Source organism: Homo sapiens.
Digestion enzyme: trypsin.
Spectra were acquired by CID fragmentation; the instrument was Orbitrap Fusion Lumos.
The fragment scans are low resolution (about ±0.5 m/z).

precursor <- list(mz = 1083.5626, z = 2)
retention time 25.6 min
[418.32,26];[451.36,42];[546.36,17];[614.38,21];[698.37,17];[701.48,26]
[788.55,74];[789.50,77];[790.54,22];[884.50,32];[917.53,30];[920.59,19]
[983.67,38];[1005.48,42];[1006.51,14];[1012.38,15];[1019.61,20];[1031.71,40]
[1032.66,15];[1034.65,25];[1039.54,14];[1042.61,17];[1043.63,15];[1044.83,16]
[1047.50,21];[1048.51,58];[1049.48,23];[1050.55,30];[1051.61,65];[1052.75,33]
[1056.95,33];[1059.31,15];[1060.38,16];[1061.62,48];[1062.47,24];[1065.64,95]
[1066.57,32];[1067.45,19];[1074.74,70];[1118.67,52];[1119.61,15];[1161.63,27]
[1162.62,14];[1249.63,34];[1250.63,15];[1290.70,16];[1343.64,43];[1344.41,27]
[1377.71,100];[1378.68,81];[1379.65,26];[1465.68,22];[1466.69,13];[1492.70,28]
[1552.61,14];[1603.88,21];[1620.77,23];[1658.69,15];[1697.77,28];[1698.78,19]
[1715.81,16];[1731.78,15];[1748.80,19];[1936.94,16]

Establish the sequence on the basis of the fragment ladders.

Precursor: m/z 1083.5626; charge: 2+; neutral mass: 2165.111 Da.

y ions read from the C-terminal end; the starting point is water plus a proton (19.018):
y1 451.36: +432.34 = K(+304.21)
y2 614.38: +163.02 = Y
y3 701.48: +87.10 = S
y4 788.55: +87.07 = S
y5 917.53: +128.98 = E
y6 1048.51: +130.98 = M
y7 1161.63: +113.12 = L/I
y8 1290.70: +129.07 = E
y9 1377.71: +87.01 = S
y10 1492.70: +114.99 = D
y11 1620.77: +128.07 = Q
y12 1748.80: +128.03 = Q
Between the last y ion and the whole peptide (MH+): 417.32 = L/I with the terminal +304.21

b series (read from the N-terminus; start 1.007, a proton):
b1 418.32: +417.31 = L/I with the terminal +304.21
b2 546.36: +128.04 = Q
b4 789.50: +243.14 = possibly D + Q, or E + N, or G + W, or R + S (order not shown)
b6 1005.48: +215.98 = possibly C + L/I, or D + T, or E + S (order not shown)
b7 1118.67: +113.19 = L/I
b8 1249.63: +130.96 = M
b10 1465.68: +216.05 = possibly C + L/I, or D + T, or E + S (order not shown)
b12 1715.81: +250.13 = possibly C + F, or C + M(+15.99), or H + L/I, or S + Y (order not shown)
Delta mass, final b ion to full peptide (MH+ minus water): 432.30 = K(+304.21)

The peptide comes out as [+304.2071]-LQQDSEIMESSYK[+304.2071], calculated mass 2165.117 Da. The ladders do not distinguish L from I.

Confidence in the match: 0.99
Ion assignments: 418.32 -> b1+; 451.36 -> y1+; 546.36 -> b2+; 614.38 -> y2+; 701.48 -> y3+; 788.55 -> y4+; 789.50 -> b4+; 790.54 -> b4+ iso1; 917.53 -> y5+; 1005.48 -> b6+; 1006.51 -> b6+ iso1; 1048.51 -> y6+; 1049.48 -> y6+ iso1; 1074.74 -> p-H2O++; 1118.67 -> b7+; 1119.61 -> b7+ iso1; 1161.63 -> y7+; 1162.62 -> y7+ iso1; 1249.63 -> b8+; 1250.63 -> b8+ iso1; 1290.70 -> y8+; 1377.71 -> y9+; 1465.68 -> b10+; 1466.69 -> b10+ iso1; 1492.70 -> y10+; 1620.77 -> y11+; 1697.77 -> b12-H2O+; 1715.81 -> b12+; 1731.78 -> y12-NH3+; 1748.80 -> y12+